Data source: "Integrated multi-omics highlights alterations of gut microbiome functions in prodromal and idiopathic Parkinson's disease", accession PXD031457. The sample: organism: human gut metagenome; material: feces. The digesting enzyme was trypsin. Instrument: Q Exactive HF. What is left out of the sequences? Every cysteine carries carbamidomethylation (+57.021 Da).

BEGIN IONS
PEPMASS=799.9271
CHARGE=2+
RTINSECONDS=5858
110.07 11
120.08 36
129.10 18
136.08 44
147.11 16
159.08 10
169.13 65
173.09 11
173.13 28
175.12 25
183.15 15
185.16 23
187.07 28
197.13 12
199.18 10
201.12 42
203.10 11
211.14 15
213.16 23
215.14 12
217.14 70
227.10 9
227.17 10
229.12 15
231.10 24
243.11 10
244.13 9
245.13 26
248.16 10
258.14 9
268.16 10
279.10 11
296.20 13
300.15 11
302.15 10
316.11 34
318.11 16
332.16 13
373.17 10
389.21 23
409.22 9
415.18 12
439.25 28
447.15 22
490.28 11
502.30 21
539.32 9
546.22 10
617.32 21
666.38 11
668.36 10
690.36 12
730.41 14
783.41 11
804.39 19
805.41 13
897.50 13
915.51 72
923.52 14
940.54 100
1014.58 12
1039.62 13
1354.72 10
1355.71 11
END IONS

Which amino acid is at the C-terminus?
Lysine, i.e. K.

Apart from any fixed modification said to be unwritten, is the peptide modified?
None to report.

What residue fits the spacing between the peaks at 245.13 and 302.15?
Spacing 57.02 -> glycine (G), residue mass 57.02.

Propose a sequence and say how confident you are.
IMGEEVPLLDLNQK
ID confidence: 0.99
Alternatives: none found

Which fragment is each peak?
940.54: y8
217.14: a2
316.11: int. GEE
439.25: int. EVPL
245.13: b2
389.21: y3
447.15: int. MGEE
617.32: y5
502.30: y4
129.10: y1-H2O
147.11: y1
318.11: int. MGE
730.41: y6
923.52: y8-NH3
1039.62: y9
415.18: int. GEEV
1355.71: y12 M+1
666.38: int. PLLDLN
1354.72: y12
302.15: b3
258.14: y2-NH3